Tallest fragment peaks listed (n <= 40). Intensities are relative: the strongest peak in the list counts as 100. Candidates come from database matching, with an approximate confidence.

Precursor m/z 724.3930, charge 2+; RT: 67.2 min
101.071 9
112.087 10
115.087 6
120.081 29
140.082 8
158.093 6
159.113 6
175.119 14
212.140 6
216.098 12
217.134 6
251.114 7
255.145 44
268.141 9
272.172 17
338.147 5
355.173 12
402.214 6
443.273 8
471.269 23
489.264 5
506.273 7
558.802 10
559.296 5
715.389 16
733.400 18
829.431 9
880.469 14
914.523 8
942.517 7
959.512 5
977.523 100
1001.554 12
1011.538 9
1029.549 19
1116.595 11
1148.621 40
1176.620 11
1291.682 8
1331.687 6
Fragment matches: immonium Q (101.071), immonium R-NH3 (112.087), immonium F (120.081), y1-NH3+ (158.093), a2+ (159.113), y1+ (175.119), internal-SQ (216.098), y2-NH3+ (255.145), y2+ (272.172), y3-NH3+ (402.214), a4+ (443.273), b4+ (471.269), y9++ (489.264), y4+ (506.273), y10-NH3++ (558.802), b6+ (715.389), y7+ (733.400), b8+ (829.431), y8+ (880.469), a9+ (914.523), b9+ (942.517), y9-H2O+ (959.512), y9+ (977.523), a10+ (1001.554), b10-H2O+ (1011.538), b10+ (1029.549), y10-NH3+ (1116.595), a11+ (1148.621), b11+ (1176.620), y12-NH3+ (1331.687)
Suggested sequence: VSQRPFGGLSFPR, confident, 99%
Modifications: none
Chemical formula: C66H102N20O17
Calculated mass: 1446.7732 Da
Precursor error: -1.2 ppm
Share of listed intensity explained: 87%
Order taken from the database: V1-R4

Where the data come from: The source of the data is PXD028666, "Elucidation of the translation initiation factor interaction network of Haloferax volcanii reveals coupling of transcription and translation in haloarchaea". Organism of origin: Haloferax volcanii. The study maps the protein-protein interaction network of archaeal translation initiation factors and RNA polymerase subunits in Haloferax volcanii. N-terminally His6-tagged baits were overproduced in deletion or wild-type strains, affinity isolated under high salt, and co-isolated proteins identified by LC-MS/MS, with DHFR-overproducing and empty-vector strains as negative controls, in three biological replicates. Recorded for this sample: material: cytoplasmic extract, nickel affinity eluate; extract: His6-tag co-affinity isolation, tryptic digest. The peptides result from digestion with trypsin. Precursors were fragmented using HCD; instrument: LTQ Orbitrap Velos.